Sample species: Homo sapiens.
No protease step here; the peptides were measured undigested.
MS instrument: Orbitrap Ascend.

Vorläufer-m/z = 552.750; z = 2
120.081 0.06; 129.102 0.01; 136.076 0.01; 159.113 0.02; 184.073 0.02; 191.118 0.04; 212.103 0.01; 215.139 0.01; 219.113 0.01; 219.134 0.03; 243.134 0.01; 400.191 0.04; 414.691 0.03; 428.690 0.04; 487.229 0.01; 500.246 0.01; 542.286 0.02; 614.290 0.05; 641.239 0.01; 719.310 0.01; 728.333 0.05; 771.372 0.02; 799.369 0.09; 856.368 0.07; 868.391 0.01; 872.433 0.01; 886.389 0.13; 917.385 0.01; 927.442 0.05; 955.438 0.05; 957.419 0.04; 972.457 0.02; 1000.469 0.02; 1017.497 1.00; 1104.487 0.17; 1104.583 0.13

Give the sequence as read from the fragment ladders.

Given a precursor m/z of 552.750 and a charge of 2+, the neutral mass equals 1103.485 Da.

Here is the y series, read from the C-terminus and starting from water plus a proton (19.018):
y? 542.286: +523.268 = a gap (residues unknown)
y? 886.389: +344.103 = a gap (residues unknown)
y? 957.419: +71.030 = A
Gap between the last y ion and the whole peptide (MH+): 147.07 = F

b ladder from the N-terminus, baseline proton = 1.007:
b2 219.113: +218.106 = possibly A + F (order not shown)
b? 719.310: +500.197 = a gap (residues unknown)
b? 856.368: +137.058 = H
b? 955.438: +99.070 = V
Mass difference, last b ion to MH+ minus H2O: 131.04 = M

From b 719.310, y 542.286 and the neutral mass: 156.10 = R

So far the sequence reads FA{344.103}RHVM, with masses in place of the unread parts.

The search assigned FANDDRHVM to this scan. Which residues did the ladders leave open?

NDD weighs 344.097, for the gap of 344.103.
Total: 1103.482 Da calculated, 1103.485 Da from the precursor.

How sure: very high, 99%
Matched peaks: 542.286 y4; 886.389 y7; 957.419 y8; 219.113 b2; 719.310 b6; 856.368 b7; 428.690 b7++; 955.438 b8; 191.118 a2; 927.442 a8; 1104.487 precursor; 120.081 Imm-F